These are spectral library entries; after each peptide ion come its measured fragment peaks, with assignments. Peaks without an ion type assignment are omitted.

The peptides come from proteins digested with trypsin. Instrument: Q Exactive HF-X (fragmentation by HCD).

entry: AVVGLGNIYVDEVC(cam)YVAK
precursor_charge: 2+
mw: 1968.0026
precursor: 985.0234
data:
  - mz: 129.104
    intensity: 15
    label: "y1-H2O"
  - mz: 130.088
    intensity: 7
    label: "y1-NH3"
  - mz: 136.078
    intensity: 19
    label: "imm. Y"
  - mz: 143.120
    intensity: 26
    label: "a2"
  - mz: 147.115
    intensity: 17
    label: "y1"
  - mz: 171.115
    intensity: 44
    label: "b2"
  - mz: 187.111
    intensity: 17
    label: "int(VD-CO)"
  - mz: 200.144
    intensity: 5
    label: "y2-H2O"
  - mz: 215.107
    intensity: 16
    label: "int(VD)"
  - mz: 218.153
    intensity: 20
    label: "y2"
  - mz: 228.137
    intensity: 17
    label: "int(NI)"
  - mz: 270.185
    intensity: 17
    label: "b3"
  - mz: 285.162
    intensity: 11
    label: "int(LGN)"
  - mz: 299.212
    intensity: 10
    label: "y3-H2O"
  - mz: 317.223
    intensity: 12
    label: "y3"
  - mz: 327.207
    intensity: 46
    label: "b4"
  - mz: 342.182
    intensity: 8
    label: "int(GLGN)"
  - mz: 398.245
    intensity: 12
    label: "int(LGNI)"
  - mz: 412.299
    intensity: 21
    label: "a5"
  - mz: 423.174
    intensity: 6
    label: "int(VC(cam)Y)"
  - mz: 440.293
    intensity: 19
    label: "b5"
  - mz: 469.320
    intensity: 5
    label: "a6"
  - mz: 497.316
    intensity: 5
    label: "b6"
  - mz: 583.363
    intensity: 5
    label: "a7"
  - mz: 594.337
    intensity: 20
    label: "b7-NH3"
  - mz: 611.361
    intensity: 15
    label: "b7"
  - mz: 640.323
    intensity: 33
    label: "y5"
  - mz: 707.426
    intensity: 11
    label: "b8-NH3"
  - mz: 724.453
    intensity: 21
    label: "b8"
  - mz: 739.392
    intensity: 14
    label: "y6"
  - mz: 868.436
    intensity: 16
    label: "y7"
  - mz: 899.965
    intensity: 8
    label: "y16(2+)"
  - mz: 976.011
    intensity: 6
    label: "prec-H2O(2+)"
  - mz: 976.508
    intensity: 7
    label: "prec-NH3(2+)"
  - mz: 1082.534
    intensity: 44
    label: "y9"
  - mz: 1245.599
    intensity: 100
    label: "y10"
  - mz: 1358.690
    intensity: 21
    label: "y11"
  - mz: 1472.726
    intensity: 18
    label: "y12"
  - mz: 1529.756
    intensity: 46
    label: "y13"
  - mz: 1642.853
    intensity: 4
    label: "y14"
  - mz: 1699.867
    intensity: 11
    label: "y15"
Certainty: high, 99%

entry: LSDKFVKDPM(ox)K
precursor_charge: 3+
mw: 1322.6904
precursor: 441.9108
data:
  - mz: 120.083
    intensity: 100
    label: "imm. F"
  - mz: 129.104
    intensity: 43
    label: "y1-H2O"
  - mz: 130.088
    intensity: 18
    label: "y1-NH3"
  - mz: 147.115
    intensity: 18
    label: "y1"
  - mz: 173.131
    intensity: 7
    label: "a2"
  - mz: 201.127
    intensity: 4
    label: "b2"
  - mz: 294.150
    intensity: 3
    label: "y2"
  - mz: 327.208
    intensity: 10
    label: "y3-CH4SO"
  - mz: 391.202
    intensity: 19
    label: "y3"
  - mz: 432.220
    intensity: 4
    label: "y7-NH3(2+)"
  - mz: 573.819
    intensity: 6
    label: "y10-CH4SO(2+)"
  - mz: 605.820
    intensity: 11
    label: "y10(2+)"
  - mz: 733.401
    intensity: 3
    label: "y6"
  - mz: 880.470
    intensity: 4
    label: "y7"
Certainty: high, 99%

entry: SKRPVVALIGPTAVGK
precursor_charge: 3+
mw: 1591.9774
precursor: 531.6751
data:
  - mz: 129.104
    intensity: 36
    label: "y1-H2O"
  - mz: 130.088
    intensity: 10
    label: "y1-NH3"
  - mz: 147.115
    intensity: 21
    label: "y1"
  - mz: 186.125
    intensity: 6
    label: "y2-H2O"
  - mz: 199.111
    intensity: 5
    label: "b2-NH3"
  - mz: 204.137
    intensity: 18
    label: "y2"
  - mz: 228.138
    intensity: 7
    label: "int(AVG)"
  - mz: 270.186
    intensity: 6
    label: "int(VVA)"
  - mz: 286.678
    intensity: 21
    label: "y6(2+)"
  - mz: 296.201
    intensity: 11
    label: "int(PVV)"
  - mz: 303.210
    intensity: 11
    label: "y3"
  - mz: 327.172
    intensity: 8
    label: "int(GPTA)"
  - mz: 334.223
    intensity: 6
    label: "b6(2+)"
  - mz: 369.740
    intensity: 17
    label: "b7(2+)"
  - mz: 372.240
    intensity: 5
    label: "b3"
  - mz: 374.246
    intensity: 10
    label: "y4"
  - mz: 568.368
    intensity: 8
    label: "b5"
  - mz: 572.349
    intensity: 34
    label: "y6"
  - mz: 629.371
    intensity: 100
    label: "y7"
  - mz: 667.435
    intensity: 14
    label: "b6"
  - mz: 710.480
    intensity: 5
    label: "a7"
  - mz: 738.476
    intensity: 33
    label: "b7"
  - mz: 742.456
    intensity: 38
    label: "y8"
  - mz: 823.564
    intensity: 12
    label: "a8"
  - mz: 851.558
    intensity: 54
    label: "b8"
  - mz: 855.543
    intensity: 7
    label: "y9"
  - mz: 964.649
    intensity: 5
    label: "b9"
Certainty: high, 99%

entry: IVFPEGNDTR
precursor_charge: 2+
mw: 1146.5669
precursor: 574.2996
data:
  - mz: 120.083
    intensity: 33
    label: "imm. F"
  - mz: 175.121
    intensity: 6
    label: "y1"
  - mz: 185.167
    intensity: 66
    label: "a2"
  - mz: 199.110
    intensity: 3
    label: "int(PE-CO)"
  - mz: 213.163
    intensity: 69
    label: "b2"
  - mz: 217.138
    intensity: 6
    label: "int(FP-CO)"
  - mz: 219.153
    intensity: 2
    label: "int(VF-CO)"
  - mz: 227.106
    intensity: 6
    label: "int(PE)"
  - mz: 245.133
    intensity: 5
    label: "int(FP)"
  - mz: 247.148
    intensity: 2
    label: "int(VF)"
  - mz: 276.171
    intensity: 47
    label: "y2"
  - mz: 360.234
    intensity: 4
    label: "b3"
  - mz: 374.177
    intensity: 2
    label: "y3-NH3"
  - mz: 385.681
    intensity: 3
    label: "y7-H2O(2+)"
  - mz: 394.686
    intensity: 67
    label: "y7(2+)"
  - mz: 468.221
    intensity: 31
    label: "y8(2+)"
  - mz: 505.245
    intensity: 2
    label: "y4"
  - mz: 513.200
    intensity: 11
    label: "int(PEGND)"
  - mz: 562.266
    intensity: 19
    label: "y5"
  - mz: 673.296
    intensity: 2
    label: "y6-H2O"
  - mz: 691.310
    intensity: 20
    label: "y6"
  - mz: 788.364
    intensity: 100
    label: "y7"
  - mz: 917.418
    intensity: 2
    label: "y8-H2O"
  - mz: 935.435
    intensity: 41
    label: "y8"
  - mz: 1034.501
    intensity: 4
    label: "y9"
Certainty: high, 99%

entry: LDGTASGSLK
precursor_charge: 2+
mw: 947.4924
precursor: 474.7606
data:
  - mz: 129.104
    intensity: 39
    label: "y1-H2O"
  - mz: 130.088
    intensity: 20
    label: "y1-NH3"
  - mz: 147.115
    intensity: 38
    label: "y1"
  - mz: 201.126
    intensity: 55
    label: "a2"
  - mz: 229.122
    intensity: 49
    label: "b2"
  - mz: 258.148
    intensity: 11
    label: "a3"
  - mz: 260.199
    intensity: 9
    label: "y2"
  - mz: 286.144
    intensity: 8
    label: "b3"
  - mz: 347.234
    intensity: 7
    label: "y3"
  - mz: 351.701
    intensity: 5
    label: "y8-H2O(2+)"
  - mz: 404.255
    intensity: 13
    label: "y4"
  - mz: 491.289
    intensity: 26
    label: "y5"
  - mz: 562.328
    intensity: 46
    label: "y6"
  - mz: 663.371
    intensity: 11
    label: "y7"
  - mz: 702.390
    intensity: 12
    label: "y8-H2O"
  - mz: 720.400
    intensity: 100
    label: "y8"
  - mz: 817.411
    intensity: 19
    label: "y9-H2O"
  - mz: 835.430
    intensity: 71
    label: "y9"
Certainty: high, 99%

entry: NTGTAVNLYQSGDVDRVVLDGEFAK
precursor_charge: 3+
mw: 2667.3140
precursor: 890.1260
data:
  - mz: 120.083
    intensity: 14
    label: "imm. F"
  - mz: 129.104
    intensity: 11
    label: "y1-H2O"
  - mz: 136.078
    intensity: 11
    label: "imm. Y"
  - mz: 147.115
    intensity: 12
    label: "y1"
  - mz: 188.106
    intensity: 42
    label: "a2"
  - mz: 198.090
    intensity: 8
    label: "b2-H2O"
  - mz: 200.142
    intensity: 5
    label: "y2-H2O"
  - mz: 214.121
    intensity: 5
    label: "int(VN)"
  - mz: 216.101
    intensity: 66
    label: "b2"
  - mz: 218.151
    intensity: 10
    label: "y2"
  - mz: 228.138
    intensity: 6
    label: "int(NL)"
  - mz: 255.113
    intensity: 6
    label: "b3-H2O"
  - mz: 273.123
    intensity: 9
    label: "b3"
  - mz: 285.158
    intensity: 6
    label: "int(AVN)"
  - mz: 356.161
    intensity: 18
    label: "b4-H2O"
  - mz: 365.224
    intensity: 13
    label: "y3"
  - mz: 374.171
    intensity: 16
    label: "b4"
  - mz: 427.199
    intensity: 25
    label: "b5-H2O"
  - mz: 428.189
    intensity: 8
    label: "b5-NH3"
  - mz: 445.211
    intensity: 9
    label: "b5"
  - mz: 526.268
    intensity: 12
    label: "b6-H2O"
  - mz: 527.254
    intensity: 13
    label: "b6-NH3"
  - mz: 544.270
    intensity: 8
    label: "b6"
  - mz: 551.290
    intensity: 41
    label: "y5"
  - mz: 666.316
    intensity: 7
    label: "y6"
  - mz: 754.387
    intensity: 6
    label: "b8-NH3"
  - mz: 760.406
    intensity: 11
    label: "y14(2+)"
  - mz: 779.402
    intensity: 9
    label: "y7"
  - mz: 803.919
    intensity: 18
    label: "y15(2+)"
  - mz: 859.438
    intensity: 10
    label: "y16-NH3(2+)"
  - mz: 867.948
    intensity: 21
    label: "y16(2+)"
  - mz: 878.461
    intensity: 12
    label: "y8"
  - mz: 884.452
    intensity: 10
    label: "prec-NH3(3+)"
  - mz: 949.483
    intensity: 68
    label: "y17(2+)"
  - mz: 1006.024
    intensity: 31
    label: "y18(2+)"
  - mz: 1054.538
    intensity: 9
    label: "y19-NH3(2+)"
  - mz: 1063.047
    intensity: 100
    label: "y19(2+)"
  - mz: 1112.585
    intensity: 52
    label: "y20(2+)"
  - mz: 1133.642
    intensity: 7
    label: "y10"
  - mz: 1148.107
    intensity: 38
    label: "y21(2+)"
  - mz: 1198.631
    intensity: 16
    label: "y22(2+)"
  - mz: 1218.625
    intensity: 9
    label: "y23-NH3(2+)"
  - mz: 1227.141
    intensity: 44
    label: "y23(2+)"
  - mz: 1248.695
    intensity: 9
    label: "y11"
  - mz: 1347.736
    intensity: 11
    label: "y12"
Certainty: high, 99%